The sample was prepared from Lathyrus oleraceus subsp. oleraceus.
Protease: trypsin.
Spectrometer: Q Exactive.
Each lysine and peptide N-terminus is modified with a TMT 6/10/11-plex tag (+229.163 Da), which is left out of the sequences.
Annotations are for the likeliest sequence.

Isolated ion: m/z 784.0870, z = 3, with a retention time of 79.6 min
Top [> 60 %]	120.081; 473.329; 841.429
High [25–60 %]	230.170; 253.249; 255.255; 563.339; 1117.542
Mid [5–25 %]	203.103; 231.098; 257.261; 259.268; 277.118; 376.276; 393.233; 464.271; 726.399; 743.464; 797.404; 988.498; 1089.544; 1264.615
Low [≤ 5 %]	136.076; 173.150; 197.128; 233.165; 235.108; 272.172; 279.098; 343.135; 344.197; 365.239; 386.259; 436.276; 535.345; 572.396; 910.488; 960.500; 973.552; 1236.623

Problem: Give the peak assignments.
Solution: 120.081 imm(F), 136.076 imm(Y), 197.128 VP internal, 203.103 TE-28 internal, 230.170 intact tag, 231.098 TE internal, 277.118 FE internal, 279.098 YD internal, 365.239 a1, 376.276 y1, 393.233 b1, 436.276 a2, 464.271 b2, 473.329 y2, 535.345 a3, 563.339 b3, 572.396 y3, 726.399 b4, 743.464 y5, 841.429 b5, 960.500 a6, 973.552 y7, 988.498 b6, 1089.544 a7, 1117.542 b7, 1264.615 b8

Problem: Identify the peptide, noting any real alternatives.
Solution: YAVYDFEFITEGNVPK
ID confidence: secure, 99%